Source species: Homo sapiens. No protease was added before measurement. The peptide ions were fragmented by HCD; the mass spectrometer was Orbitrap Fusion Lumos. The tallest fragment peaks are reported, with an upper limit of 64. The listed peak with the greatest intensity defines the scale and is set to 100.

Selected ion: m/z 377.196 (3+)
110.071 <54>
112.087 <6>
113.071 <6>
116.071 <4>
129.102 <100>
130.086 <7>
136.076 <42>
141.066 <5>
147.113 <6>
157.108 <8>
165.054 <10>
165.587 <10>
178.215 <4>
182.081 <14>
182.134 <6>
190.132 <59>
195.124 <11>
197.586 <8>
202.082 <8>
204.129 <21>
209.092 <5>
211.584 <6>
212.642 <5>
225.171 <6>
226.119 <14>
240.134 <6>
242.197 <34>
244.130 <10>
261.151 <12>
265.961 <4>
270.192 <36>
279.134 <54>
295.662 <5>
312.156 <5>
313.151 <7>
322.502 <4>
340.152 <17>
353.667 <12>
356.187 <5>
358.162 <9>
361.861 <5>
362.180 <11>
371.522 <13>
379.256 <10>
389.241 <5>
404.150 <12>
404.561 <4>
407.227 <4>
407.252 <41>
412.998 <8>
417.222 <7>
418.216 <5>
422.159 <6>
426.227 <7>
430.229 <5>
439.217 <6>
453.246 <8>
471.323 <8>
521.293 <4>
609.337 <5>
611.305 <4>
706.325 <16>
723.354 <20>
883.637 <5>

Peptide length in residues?
9 residues.

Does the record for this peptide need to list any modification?
No, nothing to report.

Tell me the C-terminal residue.
Tyrosine (Y).

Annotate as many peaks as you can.
mz,ion
182.081,y1 +Y
279.134,y2 +P
407.227,y3 +K
270.192,b2 +RI
407.252,b3 +H
204.129,b3²⁺
521.293,b4 +N
261.151,b4²⁺
723.354,b6 +SD
362.180,b6²⁺
426.227,b7²⁺ +K
389.241,b3-H2O
195.124,b3-H2O²⁺
295.662,b5-H2O²⁺
706.325,b6-NH3
353.667,b6-NH3²⁺
417.222,b7-H2O²⁺
242.197,a2
379.256,a3
371.522,parent-NH3³⁺
202.082,NS internal
244.130,DK internal
110.071,immonium H
112.087,immonium R-NH3
136.076,immonium Y

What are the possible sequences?
RIHNSDKPY
Conf.: very high